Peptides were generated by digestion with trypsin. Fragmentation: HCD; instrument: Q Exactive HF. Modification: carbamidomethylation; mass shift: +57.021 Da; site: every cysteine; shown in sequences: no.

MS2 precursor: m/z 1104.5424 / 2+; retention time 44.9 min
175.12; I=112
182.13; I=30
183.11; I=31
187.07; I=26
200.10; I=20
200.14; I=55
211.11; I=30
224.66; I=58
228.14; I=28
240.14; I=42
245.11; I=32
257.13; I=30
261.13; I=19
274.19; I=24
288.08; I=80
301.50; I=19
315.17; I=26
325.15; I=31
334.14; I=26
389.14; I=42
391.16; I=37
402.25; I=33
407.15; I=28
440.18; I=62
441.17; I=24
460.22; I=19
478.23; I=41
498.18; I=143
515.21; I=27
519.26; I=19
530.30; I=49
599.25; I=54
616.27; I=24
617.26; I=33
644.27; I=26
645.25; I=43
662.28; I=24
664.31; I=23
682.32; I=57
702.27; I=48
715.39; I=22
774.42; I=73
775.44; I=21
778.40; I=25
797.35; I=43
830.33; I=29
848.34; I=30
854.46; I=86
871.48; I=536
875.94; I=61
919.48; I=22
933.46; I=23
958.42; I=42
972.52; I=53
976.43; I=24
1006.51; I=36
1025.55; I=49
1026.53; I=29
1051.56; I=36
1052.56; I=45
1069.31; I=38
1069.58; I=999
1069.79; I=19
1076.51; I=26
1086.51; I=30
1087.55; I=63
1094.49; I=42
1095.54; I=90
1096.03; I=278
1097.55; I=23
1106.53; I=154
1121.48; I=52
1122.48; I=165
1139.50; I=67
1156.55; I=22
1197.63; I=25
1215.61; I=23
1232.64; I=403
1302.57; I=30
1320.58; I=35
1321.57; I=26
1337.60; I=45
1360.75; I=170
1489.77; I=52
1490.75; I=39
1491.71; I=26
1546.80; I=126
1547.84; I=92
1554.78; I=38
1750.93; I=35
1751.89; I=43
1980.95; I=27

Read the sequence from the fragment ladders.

From precursor m/z 1104.5424 and charge 2+, the neutral mass comes to 2207.070 Da.

y series (read from the C-terminus; start 19.018, water plus a proton):
y1 175.12: +156.10 = R
y2 274.19: +99.07 = V
y3 402.25: +128.06 = Q
y4 530.30: +128.05 = Q
y6 774.42: +244.12 = tentatively F + P, or L/I + M, order unknown
y7 871.48: +97.06 = P
y8 972.52: +101.04 = T
y9 1069.58: +97.06 = P
y10 1232.64: +163.06 = Y
y11 1360.75: +128.11 = K
y12 1489.77: +129.02 = E
y13 1546.80: +57.03 = G
y? 1980.95: +434.15 = an open gap
MH+ exceeds the last y ion by 227.13, corresponding to tentatively A + R, or L/I + N, or Q + V, order unknown

Reading from the N-terminal end, the b series starts at a proton (1.007):
b2 228.14: +227.13 = tentatively A + R, or L/I + N, or Q + V, order unknown
b? 515.21: +287.07 = an open gap
b? 662.28: +147.07 = F
b? 848.34: +186.06 = tentatively W, or A + D, or E + G, order unknown
b? 976.43: +128.09 = K
b? 1139.50: +163.07 = Y
b? 1337.60: +198.10 = tentatively P + T, order unknown

Combined: (227.13 Da)(287.07 Da)FGEKYPTP(244.12 Da)QQVR. These steps give only the mass of each gap.

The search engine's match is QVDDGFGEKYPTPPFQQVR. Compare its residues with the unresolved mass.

- QV: calculated 227.127, observed 227.13
- DDG: calculated 287.075, observed 287.07
- PF: calculated 244.121, observed 244.12
Peptide mass: 2207.065 Da (calculated).

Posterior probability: 99%
Fragment annotation: 1069.58: y9 | 871.48: y7 | 1232.64: y10 | 1096.03: precursor-NH3^2 | 1360.75: y11 | 1122.48: b10-NH3 | 498.18: b5-NH3 | 1546.80: y13 | 175.12: y1 | 1095.54: precursor-H2O^2 | 854.46: y7-NH3 | 288.08: internal-DDG | 774.42: y6 | 1139.50: b10 | 440.18: b4-H2O | 875.94: y15^2 | 200.14: a2 | 972.52: y8 | 1121.48: b10-H2O | 1489.77: y12 | 530.30: y4 | 702.27: b7-NH3 | 1337.60: b12 | 1052.56: y9-NH3 | 645.25: b6-NH3 | 958.42: b9-H2O | 391.16: internal-GFGE | 1051.56: y9-H2O | 1320.58: b12-NH3 | 402.25: y3 | 325.15: b3-H2O | 848.34: b8 | 257.13: internal-QQ | 211.11: b2-NH3 | 830.33: b8-H2O | 228.14: b2 | 515.21: b5 | 1980.95: y17 | 315.17: a3 | 187.07: internal-GE | 644.27: b6-H2O | 976.43: b9 | 662.28: b6 | 441.17: b4-NH3 | 274.19: y2 | 933.46: y16^2 | 1215.61: y10-NH3 | 261.13: internal-YP